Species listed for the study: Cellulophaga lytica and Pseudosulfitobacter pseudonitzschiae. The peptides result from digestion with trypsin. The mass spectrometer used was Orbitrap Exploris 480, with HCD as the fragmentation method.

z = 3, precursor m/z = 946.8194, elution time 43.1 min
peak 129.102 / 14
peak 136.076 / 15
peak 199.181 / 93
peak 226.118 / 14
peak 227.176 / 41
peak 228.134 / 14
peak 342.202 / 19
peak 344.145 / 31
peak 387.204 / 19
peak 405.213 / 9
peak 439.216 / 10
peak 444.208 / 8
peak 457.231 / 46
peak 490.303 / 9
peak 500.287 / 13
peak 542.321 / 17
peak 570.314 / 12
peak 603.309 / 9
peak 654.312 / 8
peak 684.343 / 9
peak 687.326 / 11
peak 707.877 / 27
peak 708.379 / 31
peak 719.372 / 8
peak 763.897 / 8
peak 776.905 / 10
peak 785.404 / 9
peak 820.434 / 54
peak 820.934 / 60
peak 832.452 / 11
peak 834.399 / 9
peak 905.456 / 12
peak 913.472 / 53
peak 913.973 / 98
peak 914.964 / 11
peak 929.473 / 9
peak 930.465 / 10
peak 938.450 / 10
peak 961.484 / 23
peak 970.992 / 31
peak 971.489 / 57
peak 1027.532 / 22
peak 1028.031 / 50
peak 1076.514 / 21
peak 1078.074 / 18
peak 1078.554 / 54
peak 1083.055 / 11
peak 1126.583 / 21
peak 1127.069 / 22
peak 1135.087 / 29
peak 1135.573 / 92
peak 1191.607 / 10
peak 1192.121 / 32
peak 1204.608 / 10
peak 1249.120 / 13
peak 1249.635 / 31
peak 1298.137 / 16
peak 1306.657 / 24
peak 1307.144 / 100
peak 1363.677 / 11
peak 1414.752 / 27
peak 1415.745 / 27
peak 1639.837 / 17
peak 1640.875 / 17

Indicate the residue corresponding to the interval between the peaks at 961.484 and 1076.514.
The separation is 115.030, consistent with aspartate (D) at residue mass 115.027.

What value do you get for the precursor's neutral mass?
(m/z − 1.00728) × 3 = 2837.436 Da.

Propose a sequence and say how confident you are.
LLDDLNTIDWPQPLKDSQTNWIGR
Certainty: very strong, 99%

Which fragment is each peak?
199.181 a(2) | 227.176 b(2) | 342.202 b(3) | 344.145 int(LDD) | 439.216 b(4)-H2O | 444.208 int(DLNT) | 457.231 b(4) | 542.321 a(5) | 570.314 b(5) | 707.877 y(12)^2+ | 708.379 y(12)^2+ M+1 | 785.404 b(7) | 820.434 y(14)^2+ | 820.934 y(14)^2+ M+1 | 913.472 y(15)^2+ | 913.973 y(15)^2+ M+1 | 961.484 y(8) | 970.992 y(16)^2+ | 971.489 y(16)^2+ M+1 | 1027.532 y(17)^2+ | 1028.031 y(17)^2+ M+1 | 1076.514 y(9) | 1135.087 y(19)^2+ | 1191.607 y(20)^2+ | 1204.608 y(10) | 1249.120 y(21)^2+ | 1298.137 y(22)-NH3^2+ | 1306.657 y(22)^2+ | 1414.752 y(12) | 1415.745 y(12) M+1 | 1639.837 y(14)

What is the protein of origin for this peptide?
Leucine--tRNA ligase (leuS, F0RDI9, Cellulophaga lytica), residues 259 to 282.

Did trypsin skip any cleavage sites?
1 left uncut: after K15.

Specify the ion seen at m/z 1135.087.
m/z 1135.087 corresponds to y(19)^2+, i.e. the last 19 residues (NTIDWPQPLKDSQTNWIGR), charge 2+.

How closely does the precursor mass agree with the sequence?
The error is +0.6 ppm relative to the theoretical m/z of 946.8189.